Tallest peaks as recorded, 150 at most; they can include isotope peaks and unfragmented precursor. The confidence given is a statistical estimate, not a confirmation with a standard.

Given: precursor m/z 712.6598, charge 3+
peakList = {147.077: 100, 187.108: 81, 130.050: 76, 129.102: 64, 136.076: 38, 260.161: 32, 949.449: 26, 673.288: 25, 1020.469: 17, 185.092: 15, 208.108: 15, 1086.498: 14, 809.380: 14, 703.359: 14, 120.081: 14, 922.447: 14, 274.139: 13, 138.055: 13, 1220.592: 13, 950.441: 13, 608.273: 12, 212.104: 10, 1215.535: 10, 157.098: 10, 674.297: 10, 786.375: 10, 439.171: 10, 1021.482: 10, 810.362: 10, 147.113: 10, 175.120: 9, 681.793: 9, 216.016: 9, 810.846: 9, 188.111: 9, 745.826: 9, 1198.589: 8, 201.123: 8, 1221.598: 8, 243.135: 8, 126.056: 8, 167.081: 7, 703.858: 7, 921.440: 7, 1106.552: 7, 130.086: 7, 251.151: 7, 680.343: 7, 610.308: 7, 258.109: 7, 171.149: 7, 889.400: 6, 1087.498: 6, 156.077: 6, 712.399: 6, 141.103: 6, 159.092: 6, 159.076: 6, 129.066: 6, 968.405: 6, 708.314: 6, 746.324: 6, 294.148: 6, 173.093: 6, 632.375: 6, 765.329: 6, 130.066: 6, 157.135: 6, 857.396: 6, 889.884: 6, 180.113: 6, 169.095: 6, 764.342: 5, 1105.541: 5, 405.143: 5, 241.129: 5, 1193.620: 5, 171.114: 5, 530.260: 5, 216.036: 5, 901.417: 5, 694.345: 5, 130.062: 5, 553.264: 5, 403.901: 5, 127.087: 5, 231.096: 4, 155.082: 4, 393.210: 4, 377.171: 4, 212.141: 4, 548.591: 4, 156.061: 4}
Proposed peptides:
1. TREGNDLYHEM[Oxidation]QETGVIQ	firm
Theoretical neutral mass: 2134.9589 Da | Cleavages seen: 9 of 17 | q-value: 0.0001
Fragment annotation: 129.066 y(1)-H2O; 130.050 y(1)-NH3; 136.076 immonium Y; 147.077 y(1); 241.129 b(2)-NH3; 243.135 y(2)-NH3; 260.161 y(2); 405.143 internal EM[Oxidation]Q; 608.273 b(10) 2+; 673.288 b(6); 674.297 b(6) 13C; 681.793 b(11) 2+; 745.826 b(12) 2+; 746.324 b(12) 2+ 13C; 786.375 b(7); 921.440 y(8); 949.449 b(8); 1086.498 b(9); 1087.498 b(9) 13C; 1215.535 b(10)

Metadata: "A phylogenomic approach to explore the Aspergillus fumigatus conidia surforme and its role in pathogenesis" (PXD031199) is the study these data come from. Digestion was done with trypsin. MS/MS acquired on Q Exactive HF.